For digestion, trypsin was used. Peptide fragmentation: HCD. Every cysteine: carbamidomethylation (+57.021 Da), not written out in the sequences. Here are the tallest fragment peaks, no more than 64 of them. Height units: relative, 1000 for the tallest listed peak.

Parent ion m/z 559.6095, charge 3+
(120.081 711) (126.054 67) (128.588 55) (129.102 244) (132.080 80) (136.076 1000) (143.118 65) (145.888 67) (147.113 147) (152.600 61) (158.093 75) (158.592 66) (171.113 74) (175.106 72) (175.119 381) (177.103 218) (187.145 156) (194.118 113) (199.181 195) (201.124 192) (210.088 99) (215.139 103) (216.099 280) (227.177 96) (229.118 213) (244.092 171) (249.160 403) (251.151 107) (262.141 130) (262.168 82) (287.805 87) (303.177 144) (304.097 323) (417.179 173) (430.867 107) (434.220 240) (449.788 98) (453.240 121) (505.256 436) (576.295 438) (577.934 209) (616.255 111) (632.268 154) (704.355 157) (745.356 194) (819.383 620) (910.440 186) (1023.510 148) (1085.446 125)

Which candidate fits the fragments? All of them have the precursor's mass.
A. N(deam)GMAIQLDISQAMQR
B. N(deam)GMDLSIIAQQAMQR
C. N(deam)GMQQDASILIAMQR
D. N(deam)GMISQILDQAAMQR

D, which is N(deam)GMISQILDQAAMQR.

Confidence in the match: confident, 98%
Assignments:
y(1)	175.119
y(2)	303.177
y(3)	434.220
y(4)	505.256
y(5)	576.295
y(6)	704.355
y(7)	819.383
b(3)	304.097
b(4)	417.179
b(6)	632.268
b(7)	745.356
y(1)-NH3	158.093